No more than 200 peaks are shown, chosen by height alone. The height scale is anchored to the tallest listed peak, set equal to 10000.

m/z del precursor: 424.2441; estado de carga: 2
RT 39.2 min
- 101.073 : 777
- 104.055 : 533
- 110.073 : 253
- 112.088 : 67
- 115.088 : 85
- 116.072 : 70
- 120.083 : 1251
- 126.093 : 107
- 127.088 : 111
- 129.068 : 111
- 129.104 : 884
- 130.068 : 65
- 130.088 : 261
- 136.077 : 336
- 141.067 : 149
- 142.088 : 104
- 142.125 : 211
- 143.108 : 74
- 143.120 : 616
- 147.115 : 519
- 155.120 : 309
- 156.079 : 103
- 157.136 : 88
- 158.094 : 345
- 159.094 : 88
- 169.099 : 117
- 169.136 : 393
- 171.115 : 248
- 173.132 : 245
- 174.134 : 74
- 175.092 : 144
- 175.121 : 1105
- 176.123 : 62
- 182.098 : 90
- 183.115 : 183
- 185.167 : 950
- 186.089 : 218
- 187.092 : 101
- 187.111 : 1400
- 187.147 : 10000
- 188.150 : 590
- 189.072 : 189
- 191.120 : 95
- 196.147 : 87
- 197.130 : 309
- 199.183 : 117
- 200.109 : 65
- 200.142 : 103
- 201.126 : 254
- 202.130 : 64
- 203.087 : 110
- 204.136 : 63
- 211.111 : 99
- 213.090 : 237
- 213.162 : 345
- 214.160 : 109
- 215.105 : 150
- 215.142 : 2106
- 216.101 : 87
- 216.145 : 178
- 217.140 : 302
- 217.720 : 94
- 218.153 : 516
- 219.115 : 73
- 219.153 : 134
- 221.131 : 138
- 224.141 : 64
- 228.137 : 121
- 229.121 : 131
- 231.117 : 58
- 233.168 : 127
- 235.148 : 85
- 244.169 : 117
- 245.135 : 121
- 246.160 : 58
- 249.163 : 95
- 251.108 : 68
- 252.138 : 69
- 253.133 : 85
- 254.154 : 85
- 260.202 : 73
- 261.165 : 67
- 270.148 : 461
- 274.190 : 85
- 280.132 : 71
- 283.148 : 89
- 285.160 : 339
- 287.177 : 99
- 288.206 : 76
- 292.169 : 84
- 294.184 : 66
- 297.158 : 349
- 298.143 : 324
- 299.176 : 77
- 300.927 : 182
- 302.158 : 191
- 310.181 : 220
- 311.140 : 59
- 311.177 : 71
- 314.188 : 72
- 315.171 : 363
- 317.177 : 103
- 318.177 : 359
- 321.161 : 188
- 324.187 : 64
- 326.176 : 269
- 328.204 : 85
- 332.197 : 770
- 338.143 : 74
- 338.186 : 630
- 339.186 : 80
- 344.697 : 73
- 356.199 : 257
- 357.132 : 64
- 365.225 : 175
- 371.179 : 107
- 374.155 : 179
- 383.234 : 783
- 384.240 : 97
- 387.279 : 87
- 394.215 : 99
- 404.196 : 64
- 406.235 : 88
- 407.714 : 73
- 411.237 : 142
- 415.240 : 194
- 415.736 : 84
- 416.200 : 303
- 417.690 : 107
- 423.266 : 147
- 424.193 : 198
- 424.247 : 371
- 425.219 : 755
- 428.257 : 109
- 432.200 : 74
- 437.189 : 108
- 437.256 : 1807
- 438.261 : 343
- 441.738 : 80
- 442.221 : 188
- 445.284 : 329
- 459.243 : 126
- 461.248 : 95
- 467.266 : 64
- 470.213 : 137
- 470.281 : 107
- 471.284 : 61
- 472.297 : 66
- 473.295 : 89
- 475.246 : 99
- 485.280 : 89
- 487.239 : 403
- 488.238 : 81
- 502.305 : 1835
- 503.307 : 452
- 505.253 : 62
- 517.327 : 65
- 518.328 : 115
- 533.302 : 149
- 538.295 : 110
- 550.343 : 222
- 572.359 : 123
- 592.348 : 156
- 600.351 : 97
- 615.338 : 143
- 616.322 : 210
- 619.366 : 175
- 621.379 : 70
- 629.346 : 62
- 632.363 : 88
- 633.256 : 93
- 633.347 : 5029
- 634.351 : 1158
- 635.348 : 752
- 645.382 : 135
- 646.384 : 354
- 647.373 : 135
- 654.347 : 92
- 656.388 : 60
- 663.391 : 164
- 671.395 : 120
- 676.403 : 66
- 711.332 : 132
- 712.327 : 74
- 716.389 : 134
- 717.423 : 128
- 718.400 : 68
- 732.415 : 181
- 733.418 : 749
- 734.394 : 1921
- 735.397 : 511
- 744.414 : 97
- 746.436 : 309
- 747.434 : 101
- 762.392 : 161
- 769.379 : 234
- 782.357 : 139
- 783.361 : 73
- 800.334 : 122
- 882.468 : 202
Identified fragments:
ion	m/z
Imm-M	104.055
y1-18	129.104
y1-17	130.088
int(GL-28)	143.120
y1	147.115
int(NA-28)	158.094
int(GL)	171.115
int(NA)	186.089
a2	187.147
a2 13C	188.150
int(MG)	189.072
b2-18	197.130
y2-18	200.142
y2-17	201.126
y2-17 13C	202.130
b2	215.142
b2 13C	216.145
int(LM-28)	217.140
y2	218.153
int(LN)	228.137
int(LM)	245.135
int(GLN)	285.160
int(LNA)	299.176
int(LMG)	302.158
y3-18	314.188
y3-17	315.171
y6(2+)	317.177
y3	332.197
int(GLNA)	356.199
precursor-18(2+)	415.240
int(MGLN)	416.200
precursor(2+)	424.247
y4-17	428.257
y4	445.284
y5-17	485.280
y5	502.305
y5 13C	503.307
y6-17	616.322
y6	633.347
y6 13C	634.351
y6 13C2	635.348
y7	746.436
y7 13C	747.434
Likeliest peptide: TLMGLNAK 99%
Mods: none; Monoisotopic mass: 846.4633 Da; Cleavages seen: 7 of 7

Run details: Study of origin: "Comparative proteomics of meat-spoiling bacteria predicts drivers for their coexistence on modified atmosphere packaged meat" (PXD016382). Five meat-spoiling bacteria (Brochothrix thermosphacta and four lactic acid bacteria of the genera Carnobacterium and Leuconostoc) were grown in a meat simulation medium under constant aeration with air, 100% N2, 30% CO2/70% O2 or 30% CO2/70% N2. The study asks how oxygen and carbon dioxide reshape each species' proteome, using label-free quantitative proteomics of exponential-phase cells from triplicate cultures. Sample conditions: material: bacterial cells; medium: meat simulation medium; time: exponential growth phase. Enzyme used for proteolysis: trypsin. For these measurements the instrument was Q Exactive HF-X and fragmentation was done by HCD.